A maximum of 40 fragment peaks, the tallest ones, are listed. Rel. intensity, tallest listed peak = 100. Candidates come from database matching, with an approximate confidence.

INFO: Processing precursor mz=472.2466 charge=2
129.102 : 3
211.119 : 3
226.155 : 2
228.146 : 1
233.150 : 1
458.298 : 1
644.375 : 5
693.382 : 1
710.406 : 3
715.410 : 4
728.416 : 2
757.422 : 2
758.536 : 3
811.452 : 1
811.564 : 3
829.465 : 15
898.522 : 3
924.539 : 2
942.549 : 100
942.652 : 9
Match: GEGQNPKTL - fairly confident, 90%
Mods: none
Chemical formula: C39H66N12O15
Species: Homo sapiens
Neutral mass: 942.479 Da
Residues whose order the peaks leave open: G1-E2, G3-N5, P6-K7, T8-L9
Interpreted peaks:
233.150,y(2)
458.298,y(4)
757.422,y(7)
Likely co-fragmented peptide: ARAPGTRTL, 2+, precursor 471.78. Ions: b(2) 228.146, y(6) 644.375, b(7) 710.406, y(7) 715.410, b(8) 811.452

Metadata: Origin (species): Homo sapiens. The sample: material: primary tumor tissue (large intestine); clinical group: colorectal adenocarcinoma; extract: HLA class I peptides (W6/32 immunoprecipitation). The peptides under study were measured in the absence of a protease digestion step. Spectra were acquired on Orbitrap Ascend.